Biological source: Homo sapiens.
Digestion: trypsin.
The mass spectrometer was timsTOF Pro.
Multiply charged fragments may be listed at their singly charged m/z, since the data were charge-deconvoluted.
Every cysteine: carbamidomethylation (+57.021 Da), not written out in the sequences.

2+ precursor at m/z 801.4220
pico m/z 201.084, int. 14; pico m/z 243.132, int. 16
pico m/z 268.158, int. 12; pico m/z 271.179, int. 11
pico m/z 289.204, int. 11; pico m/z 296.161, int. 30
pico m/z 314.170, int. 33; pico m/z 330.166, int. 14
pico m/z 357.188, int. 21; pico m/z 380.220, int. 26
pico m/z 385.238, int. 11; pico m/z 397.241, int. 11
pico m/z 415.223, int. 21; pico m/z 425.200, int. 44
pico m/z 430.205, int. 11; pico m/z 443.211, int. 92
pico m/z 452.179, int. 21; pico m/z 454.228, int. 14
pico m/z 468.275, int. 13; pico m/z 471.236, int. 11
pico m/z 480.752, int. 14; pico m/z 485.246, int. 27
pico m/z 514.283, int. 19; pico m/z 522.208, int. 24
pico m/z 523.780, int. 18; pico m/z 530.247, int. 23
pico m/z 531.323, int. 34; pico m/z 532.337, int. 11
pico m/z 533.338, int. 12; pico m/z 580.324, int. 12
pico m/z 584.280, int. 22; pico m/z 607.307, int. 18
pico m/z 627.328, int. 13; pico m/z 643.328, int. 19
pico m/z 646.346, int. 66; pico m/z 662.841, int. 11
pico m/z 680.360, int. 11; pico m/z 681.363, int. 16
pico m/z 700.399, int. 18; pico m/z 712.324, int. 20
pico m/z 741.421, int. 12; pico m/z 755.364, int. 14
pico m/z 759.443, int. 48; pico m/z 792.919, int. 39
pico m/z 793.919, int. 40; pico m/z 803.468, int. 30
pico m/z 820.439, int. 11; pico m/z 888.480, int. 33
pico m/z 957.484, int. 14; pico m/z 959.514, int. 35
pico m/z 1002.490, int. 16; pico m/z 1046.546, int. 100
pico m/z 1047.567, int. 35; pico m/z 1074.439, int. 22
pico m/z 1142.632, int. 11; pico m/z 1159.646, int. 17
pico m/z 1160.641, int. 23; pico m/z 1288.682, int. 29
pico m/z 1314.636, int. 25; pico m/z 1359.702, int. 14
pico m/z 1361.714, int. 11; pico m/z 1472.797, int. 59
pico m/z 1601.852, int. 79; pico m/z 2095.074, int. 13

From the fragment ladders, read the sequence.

The precursor's neutral mass is 1600.829 Da, given m/z 801.4220 and charge 2+.

Reading from the C-terminal end, the y series starts at water plus a proton (19.018):
y? 531.323: +512.305 = residues not identified by this step
y? 646.346: +115.023 = D
y? 759.443: +113.097 = L/I
y? 888.480: +129.037 = E
y? 959.514: +71.034 = A
y? 1046.546: +87.032 = S
y? 1159.646: +113.100 = L/I
y? 1288.682: +129.036 = E
y? 1359.702: +71.020 = A
y? 1472.797: +113.095 = L/I
Interval from the last y ion to the full peptide (MH+): 129.04 = E

b series (read from the N-terminus; start 1.007, a proton):
b2 243.132: +242.125 = perhaps E + L/I, or K + N (order unknown)
b3 314.170: +71.038 = A
b4 443.211: +129.041 = E
b6 643.328: +200.117 = perhaps L/I + S, or T + V (order unknown)
b? 1314.636: +671.308 = residues not identified by this step
Subtract the last b ion from the whole peptide (MH+, less water): 269.19 = perhaps L/I + R (order unknown)

The complement of y 531.323 lies 243.11 from b 1314.636: perhaps D + K, or G + W, or R + S (order unknown)

Putting the steps together: ELAELSAELD<gap 243.11><gap 269.19>. This is not a full sequence. L stands for leucine or isoleucine, which have the same mass.

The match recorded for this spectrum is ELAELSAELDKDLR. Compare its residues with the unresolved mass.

KD weighs 243.122, for the gap of 243.11.
LR weighs 269.185, for the gap of 269.19.
Calculated mass 1600.831 Da; observed 1600.829 Da.

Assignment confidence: 99%
Annotated peaks:
243.132 → b2
271.179 → y2-NH3
296.161 → b3-H2O
314.170 → b3
330.166 → int(ELS)
425.200 → b4-H2O
443.211 → b4
523.780 → y9++
531.323 → y4
580.324 → y10++
643.328 → b6
646.346 → y5
680.360 → y12++
741.421 → y6-H2O
759.443 → y6
792.919 → precursor-NH3++
888.480 → y7
959.514 → y8
1046.546 → y9
1159.646 → y10
1160.641 → y10 13C
1288.682 → y11
1314.636 → b12
1359.702 → y12
1472.797 → y13